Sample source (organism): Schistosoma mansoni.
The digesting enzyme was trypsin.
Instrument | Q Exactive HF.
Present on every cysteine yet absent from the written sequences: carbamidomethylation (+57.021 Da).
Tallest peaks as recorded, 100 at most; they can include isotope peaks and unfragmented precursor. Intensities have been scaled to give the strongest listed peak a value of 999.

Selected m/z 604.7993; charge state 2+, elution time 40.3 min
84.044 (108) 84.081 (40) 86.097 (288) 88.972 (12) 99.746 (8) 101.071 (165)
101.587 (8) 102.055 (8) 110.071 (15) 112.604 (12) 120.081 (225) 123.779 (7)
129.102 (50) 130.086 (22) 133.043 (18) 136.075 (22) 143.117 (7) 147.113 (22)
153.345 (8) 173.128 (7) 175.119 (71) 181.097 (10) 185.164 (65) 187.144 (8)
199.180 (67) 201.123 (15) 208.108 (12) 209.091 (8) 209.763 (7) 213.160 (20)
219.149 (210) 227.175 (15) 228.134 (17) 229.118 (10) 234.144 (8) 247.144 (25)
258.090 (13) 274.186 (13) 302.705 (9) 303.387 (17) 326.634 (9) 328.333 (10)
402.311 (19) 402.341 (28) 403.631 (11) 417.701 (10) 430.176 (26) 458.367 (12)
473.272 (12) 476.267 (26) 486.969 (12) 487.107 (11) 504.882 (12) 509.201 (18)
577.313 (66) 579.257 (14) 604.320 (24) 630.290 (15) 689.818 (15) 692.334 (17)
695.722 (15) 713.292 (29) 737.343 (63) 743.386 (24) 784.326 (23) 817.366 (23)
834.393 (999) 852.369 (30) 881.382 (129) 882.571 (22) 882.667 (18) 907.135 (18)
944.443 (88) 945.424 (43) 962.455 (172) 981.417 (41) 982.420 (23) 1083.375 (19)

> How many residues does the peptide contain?
The peptide is 10 residues long.

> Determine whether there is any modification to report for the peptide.
Modifications to report: none.

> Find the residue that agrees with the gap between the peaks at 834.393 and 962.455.
Gap: 128.062 | Match: glutamine (Q) | Residue mass: 128.059

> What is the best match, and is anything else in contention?
FVQPCTAMVR
Estimated confidence: secure, 99%

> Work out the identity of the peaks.
* 175.119 = y1
* 274.186 = y2
* 476.267 = y4
* 577.313 = y5
* 737.343 = y6
* 834.393 = y7
* 417.701 = y7 2+
* 962.455 = y8
* 247.144 = b2
* 817.366 = y7-NH3
* 944.443 = y8-H2O
* 945.424 = y8-NH3
* 219.149 = a2
* 228.134 = int(VQ)
* 258.090 = int(PC)
* 430.176 = int(PCTA)
* 84.044 = imm. Q-NH3
* 101.071 = imm. Q
* 120.081 = imm. F
* 133.043 = imm. C(cam)

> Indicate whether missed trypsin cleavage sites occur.
The peptide contains none.

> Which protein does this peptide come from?
Putative talin (G4V654), residues 1143 to 1152; number of other genes with the same peptide: 2.